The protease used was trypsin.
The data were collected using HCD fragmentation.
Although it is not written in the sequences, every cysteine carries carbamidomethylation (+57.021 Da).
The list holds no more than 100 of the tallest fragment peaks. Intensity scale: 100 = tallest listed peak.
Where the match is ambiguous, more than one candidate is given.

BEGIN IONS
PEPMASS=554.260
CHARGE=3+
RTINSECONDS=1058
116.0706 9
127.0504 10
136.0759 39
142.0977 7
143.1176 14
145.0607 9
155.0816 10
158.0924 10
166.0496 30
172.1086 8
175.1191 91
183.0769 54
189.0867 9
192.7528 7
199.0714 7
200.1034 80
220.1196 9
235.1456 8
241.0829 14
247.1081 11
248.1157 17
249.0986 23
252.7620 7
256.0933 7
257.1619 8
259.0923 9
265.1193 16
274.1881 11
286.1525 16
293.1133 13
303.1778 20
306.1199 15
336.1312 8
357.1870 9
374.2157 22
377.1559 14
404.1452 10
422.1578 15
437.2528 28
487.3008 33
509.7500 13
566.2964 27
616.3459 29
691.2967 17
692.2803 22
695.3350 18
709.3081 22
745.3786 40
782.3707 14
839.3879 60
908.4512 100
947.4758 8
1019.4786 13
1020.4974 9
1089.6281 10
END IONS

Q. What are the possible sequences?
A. QHGASGGGGLGSEEYVR
Reliability: high, 99%

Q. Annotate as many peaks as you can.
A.
175.12 → y1+
274.19 → y2+
437.25 → y3+
566.30 → y4+
695.34 → y5+
782.37 → y6+
839.39 → y7+
709.31 → b9+
158.09 → y1-NH3+
257.16 → y2-NH3+
248.12 → b2-H2O+
249.10 → b2-NH3+
306.12 → b3-NH3+
377.16 → b4-NH3+
691.30 → b9-H2O+
692.28 → b9-NH3+
404.15 → EEY-H2O internal
422.16 → EEY internal
136.08 → Imm-Y

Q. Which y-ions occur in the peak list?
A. y1, y2, y3, y4, y5, y6 and y7.

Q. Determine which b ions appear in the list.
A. b9.